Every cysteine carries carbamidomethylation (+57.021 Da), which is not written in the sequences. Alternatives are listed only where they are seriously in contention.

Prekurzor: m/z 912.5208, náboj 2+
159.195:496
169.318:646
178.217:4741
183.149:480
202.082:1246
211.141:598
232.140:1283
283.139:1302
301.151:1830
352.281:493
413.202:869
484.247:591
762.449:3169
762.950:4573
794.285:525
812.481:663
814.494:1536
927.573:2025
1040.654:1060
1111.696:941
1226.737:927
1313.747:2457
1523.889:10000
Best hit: NSVPLSDALLNK(+114.04)LIGR [0.99]
Mods: a diglycine remnant of ubiquitin on K12
Chemical formula: C79H138N24O25
Theoretical neutral mass: 1823.0265 Da
Intensity explained: 76%
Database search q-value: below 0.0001
Taxon: Homo sapiens
Measured neutral mass: 1823.027 Da
Residues the ladder does not order: N1-S2, P4-L5, S6-D7, N11-I14, G15-R16
Fragment annotation: b_2 (202.082), y_2 (232.140), b_3-H2O (283.139), b_3 (301.151), internal PLSD (413.202), y_13++ (762.449), y_13++ 13C (762.950), y_6 (814.494), y_7 (927.573), y_8 (1040.654), y_9 (1111.696), y_11 (1313.747), y_13 (1523.889)

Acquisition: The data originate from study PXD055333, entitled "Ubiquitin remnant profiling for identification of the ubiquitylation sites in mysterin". The sample derives from Homo sapiens. Sample details: strain: HEK293T; material: cells; genotype: mysterin RING finger mutant (H4014N) overexpression; extract: K-ε-GG ubiquitin remnant peptide enrichment. Cleavage enzyme: trypsin. Mass spectrometer Orbitrap Fusion Lumos, fragmentation HCD.